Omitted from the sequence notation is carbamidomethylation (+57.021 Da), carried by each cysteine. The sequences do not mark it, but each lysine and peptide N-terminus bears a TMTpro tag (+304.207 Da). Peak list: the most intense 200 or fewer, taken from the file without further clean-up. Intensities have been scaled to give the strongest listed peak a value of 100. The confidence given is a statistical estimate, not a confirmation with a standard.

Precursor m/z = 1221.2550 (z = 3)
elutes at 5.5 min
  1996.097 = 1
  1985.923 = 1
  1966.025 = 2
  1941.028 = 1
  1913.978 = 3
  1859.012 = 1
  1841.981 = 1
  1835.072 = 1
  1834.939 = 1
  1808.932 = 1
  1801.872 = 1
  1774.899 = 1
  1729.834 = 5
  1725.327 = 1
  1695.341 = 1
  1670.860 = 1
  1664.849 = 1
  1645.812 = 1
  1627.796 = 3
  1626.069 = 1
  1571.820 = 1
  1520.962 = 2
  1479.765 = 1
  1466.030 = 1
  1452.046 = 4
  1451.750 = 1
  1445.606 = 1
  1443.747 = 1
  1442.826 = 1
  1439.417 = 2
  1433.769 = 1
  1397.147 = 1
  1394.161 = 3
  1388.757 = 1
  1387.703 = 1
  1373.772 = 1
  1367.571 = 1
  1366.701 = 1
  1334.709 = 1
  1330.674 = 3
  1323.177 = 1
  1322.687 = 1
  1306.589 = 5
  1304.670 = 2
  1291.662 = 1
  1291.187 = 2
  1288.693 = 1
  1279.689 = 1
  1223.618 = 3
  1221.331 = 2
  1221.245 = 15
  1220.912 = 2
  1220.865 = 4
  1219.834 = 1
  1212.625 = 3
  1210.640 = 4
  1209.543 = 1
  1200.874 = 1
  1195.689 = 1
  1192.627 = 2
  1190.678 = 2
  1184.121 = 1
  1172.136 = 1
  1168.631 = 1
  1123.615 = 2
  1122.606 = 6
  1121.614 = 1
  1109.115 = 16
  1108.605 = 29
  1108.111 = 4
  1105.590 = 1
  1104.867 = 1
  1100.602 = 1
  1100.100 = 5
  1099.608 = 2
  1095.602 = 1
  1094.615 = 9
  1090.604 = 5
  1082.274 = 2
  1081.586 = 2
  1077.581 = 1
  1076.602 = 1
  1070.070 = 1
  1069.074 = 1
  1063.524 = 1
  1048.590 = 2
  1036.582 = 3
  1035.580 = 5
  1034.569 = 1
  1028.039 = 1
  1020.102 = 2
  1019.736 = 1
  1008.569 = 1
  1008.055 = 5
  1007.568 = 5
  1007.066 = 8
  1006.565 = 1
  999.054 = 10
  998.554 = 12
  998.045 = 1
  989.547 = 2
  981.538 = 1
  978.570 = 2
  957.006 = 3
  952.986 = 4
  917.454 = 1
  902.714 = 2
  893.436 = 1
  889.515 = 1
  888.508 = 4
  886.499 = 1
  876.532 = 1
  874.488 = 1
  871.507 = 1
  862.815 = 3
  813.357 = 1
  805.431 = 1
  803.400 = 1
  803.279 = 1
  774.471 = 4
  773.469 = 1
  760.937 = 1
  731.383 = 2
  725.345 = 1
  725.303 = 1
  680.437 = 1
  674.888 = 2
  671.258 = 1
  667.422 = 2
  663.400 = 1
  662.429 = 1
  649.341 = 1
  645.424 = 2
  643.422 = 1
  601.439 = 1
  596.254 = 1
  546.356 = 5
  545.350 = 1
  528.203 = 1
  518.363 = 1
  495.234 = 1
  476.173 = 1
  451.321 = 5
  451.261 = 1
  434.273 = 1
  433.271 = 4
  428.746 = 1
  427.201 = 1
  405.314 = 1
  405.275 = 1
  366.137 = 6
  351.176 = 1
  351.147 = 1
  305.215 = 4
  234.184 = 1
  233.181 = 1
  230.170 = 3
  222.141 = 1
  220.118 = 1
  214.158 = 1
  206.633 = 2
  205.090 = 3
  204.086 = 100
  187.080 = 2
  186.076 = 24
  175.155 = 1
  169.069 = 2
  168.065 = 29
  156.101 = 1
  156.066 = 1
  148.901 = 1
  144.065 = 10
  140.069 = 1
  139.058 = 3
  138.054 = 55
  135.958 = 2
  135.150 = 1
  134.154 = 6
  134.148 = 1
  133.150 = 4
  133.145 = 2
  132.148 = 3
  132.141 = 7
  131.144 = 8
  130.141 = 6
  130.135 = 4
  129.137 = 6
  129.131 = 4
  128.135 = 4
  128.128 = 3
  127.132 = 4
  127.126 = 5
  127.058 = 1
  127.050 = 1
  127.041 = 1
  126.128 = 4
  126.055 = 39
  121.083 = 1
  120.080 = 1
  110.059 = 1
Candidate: QIVENFSPNQTK, glycosylated (about 1648 Da of glycan, composition uncertain), taking the precursor as the M+1 isotope peak (90%)
Measured neutral mass: 3660.743 Da
Ion assignments: reporter ion at 126.128; reporter ion at 127.126; reporter ion at 127.132; reporter ion at 128.128; reporter ion at 128.135; reporter ion at 129.131; reporter ion at 129.137; reporter ion at 130.135; reporter ion at 130.141; reporter ion at 131.144; reporter ion at 132.141; reporter ion at 132.148; reporter ion at 133.145; reporter ion at 133.150; reporter ion at 134.148; reporter ion at 134.154; reporter ion at 135.150; ox HexNAc fragment at 138.054; ox HexNAc fragment isotope at 139.058; ox HexNAc fragment at 144.065; ox HexNAc-2H2O at 168.065; ox HexNAc-2H2O isotope at 169.069; ox HexNAc-H2O at 186.076; ox HexNAc-H2O isotope at 187.080; ox HexNAc at 204.086; ox HexNAc isotope at 205.090; whole tag at 305.215; ox HexHexNAc at 366.137; a1 at 405.275; b1 at 433.271; b1 isotope at 434.273; y1 at 451.321; b2 at 546.356; b3 at 645.424; b4 at 774.471; b5 at 888.508; b5 isotope at 889.515; Y0^2+ at 1007.066; Y0^2+ isotope at 1007.568; b6 at 1035.580; b6 isotope at 1036.582; a7 at 1094.615; y7-NH3 at 1108.605; b7 at 1122.606; b7 isotope at 1123.615; prec^3+ at 1220.912; Y3^2+ at 1291.187

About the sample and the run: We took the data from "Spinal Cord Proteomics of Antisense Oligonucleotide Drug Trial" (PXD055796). Biological source: Homo sapiens. Experimental condition: run type: fraction series; material: spinal cord tissue; extract: high-pH reversed-phase peptide fraction; fraction: 87. The digesting enzyme was trypsin. Fragmentation by HCD; spectra measured on Orbitrap Astral.